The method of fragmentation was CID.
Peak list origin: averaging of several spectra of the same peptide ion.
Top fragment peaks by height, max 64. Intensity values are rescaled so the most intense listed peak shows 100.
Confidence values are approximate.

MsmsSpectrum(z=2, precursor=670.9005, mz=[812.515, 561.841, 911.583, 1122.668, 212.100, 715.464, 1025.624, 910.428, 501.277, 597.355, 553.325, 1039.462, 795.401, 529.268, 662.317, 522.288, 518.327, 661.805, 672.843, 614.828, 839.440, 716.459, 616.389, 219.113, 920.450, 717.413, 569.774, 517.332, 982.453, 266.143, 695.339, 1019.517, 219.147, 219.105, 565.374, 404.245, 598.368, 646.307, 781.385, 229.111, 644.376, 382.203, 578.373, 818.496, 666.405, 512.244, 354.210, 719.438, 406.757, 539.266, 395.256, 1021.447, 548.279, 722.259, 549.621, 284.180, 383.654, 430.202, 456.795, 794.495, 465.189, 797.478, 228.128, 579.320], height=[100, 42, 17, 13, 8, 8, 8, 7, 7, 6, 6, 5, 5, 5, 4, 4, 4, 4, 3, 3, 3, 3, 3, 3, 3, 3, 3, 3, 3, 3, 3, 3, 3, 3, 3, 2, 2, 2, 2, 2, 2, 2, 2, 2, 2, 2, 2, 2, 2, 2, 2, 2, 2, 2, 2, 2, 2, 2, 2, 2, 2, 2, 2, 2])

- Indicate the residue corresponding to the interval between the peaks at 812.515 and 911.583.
  The spacing comes out at 99.068. That corresponds to valine (V), residue mass 99.068.

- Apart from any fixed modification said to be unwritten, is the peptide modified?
  No, none.

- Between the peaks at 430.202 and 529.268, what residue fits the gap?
  For a gap of 99.066, the match is valine (V), with residue mass 99.068.

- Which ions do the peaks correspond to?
  404.245 is y4 | 517.332 is y5 | 616.389 is y6 | 715.464 is y7 | 812.515 is y8 | 406.757 is y8(2+) | 911.583 is y9 | 1025.624 is y10 | 1122.668 is y11 | 561.841 is y11(2+) | 597.355 is y12(2+) | 219.113 is b2 | 430.202 is b4 | 529.268 is b5 | 794.495 is y8-H2O | 553.325 is y11-NH3(2+) | 512.244 is b5-NH3 | 501.277 is a5 | 212.100 is int(PN) | 382.203 is int(APNV) | 395.256 is int(VPVV) | 716.459 is y7 iso1

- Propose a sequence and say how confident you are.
  FAPNVPVVLVGTK (0.99)

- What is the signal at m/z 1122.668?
  m/z: 1122.668 | Ion: y11 | Description: the last 11 residues (PNVPVVLVGTK), charge 1+